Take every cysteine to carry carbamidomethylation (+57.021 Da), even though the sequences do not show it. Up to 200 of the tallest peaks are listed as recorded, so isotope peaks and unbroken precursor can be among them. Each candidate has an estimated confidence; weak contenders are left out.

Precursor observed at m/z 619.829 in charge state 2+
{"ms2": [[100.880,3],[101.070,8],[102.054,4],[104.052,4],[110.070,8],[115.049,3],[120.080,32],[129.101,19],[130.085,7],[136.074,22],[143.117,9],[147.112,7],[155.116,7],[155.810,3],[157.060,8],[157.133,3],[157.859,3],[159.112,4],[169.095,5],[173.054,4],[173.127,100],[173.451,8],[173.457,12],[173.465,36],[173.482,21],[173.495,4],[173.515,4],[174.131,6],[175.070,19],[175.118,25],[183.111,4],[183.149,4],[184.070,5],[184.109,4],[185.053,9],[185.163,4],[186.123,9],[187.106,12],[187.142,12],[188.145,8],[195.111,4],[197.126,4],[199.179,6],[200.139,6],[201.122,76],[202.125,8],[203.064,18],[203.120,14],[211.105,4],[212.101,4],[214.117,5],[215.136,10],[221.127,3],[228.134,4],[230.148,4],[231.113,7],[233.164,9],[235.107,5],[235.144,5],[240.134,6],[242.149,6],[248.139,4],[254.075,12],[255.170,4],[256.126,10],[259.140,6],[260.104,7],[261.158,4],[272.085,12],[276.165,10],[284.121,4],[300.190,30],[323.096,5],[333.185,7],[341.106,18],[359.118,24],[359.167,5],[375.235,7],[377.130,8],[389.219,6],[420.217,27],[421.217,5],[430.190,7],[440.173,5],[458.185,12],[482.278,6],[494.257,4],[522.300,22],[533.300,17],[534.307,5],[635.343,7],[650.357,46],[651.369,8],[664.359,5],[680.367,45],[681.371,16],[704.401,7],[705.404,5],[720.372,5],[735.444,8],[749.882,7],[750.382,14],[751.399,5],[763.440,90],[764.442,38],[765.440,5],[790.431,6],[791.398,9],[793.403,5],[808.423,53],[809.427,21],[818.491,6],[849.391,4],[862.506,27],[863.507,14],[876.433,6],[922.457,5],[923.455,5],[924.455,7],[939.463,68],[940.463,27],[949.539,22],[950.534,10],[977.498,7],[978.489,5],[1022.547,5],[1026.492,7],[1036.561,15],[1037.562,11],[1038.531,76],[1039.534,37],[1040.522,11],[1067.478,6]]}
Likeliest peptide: TVVMQFLSSAR
Reliability: near certain
Bond coverage: 8 of 10
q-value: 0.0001
Measured neutral mass: 1237.643 Da
Residues whose order the peaks leave open: T1-V2, S9-A10
Identified fragments:
101.070 Imm-Q
104.052 Imm-M
120.080 Imm-F
173.127 a2
175.118 y1
183.111 b2-H2O
201.122 b2
202.125 b2 13C
300.190 b3
333.185 y3
420.217 y4
421.217 y4 13C
533.300 y5
534.307 y5 13C
680.367 y6
681.371 y6 13C
791.398 y7-NH3
808.423 y7
809.427 y7 13C
939.463 y8
940.463 y8 13C
1038.531 y9
1039.534 y9 13C
Probably co-isolated: DSSSVIQFVTR (2+), giving b2 203.064, y2 276.165, y3 375.235, b4 377.130, y4 522.300, y5 650.357, y6 763.440, y7 862.506, y8 949.539

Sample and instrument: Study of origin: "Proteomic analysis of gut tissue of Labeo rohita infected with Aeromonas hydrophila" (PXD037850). This sample is of Labeo rohita origin. Proteomic comparison of intestine tissue of Labeo rohita (rohu) infected with Aeromonas hydrophila versus PBS-injected controls, sampled 48 hours after challenge. Label-free discovery proteomics on four pooled samples per group, with targeted SRM validation. Sample details: material: intestine tissue; treatment: vehicle (PBS injection); time: 48 hours post infection. Proteins were subjected to digestion with trypsin. Recorded with HCD fragmentation (instrument: Orbitrap Fusion).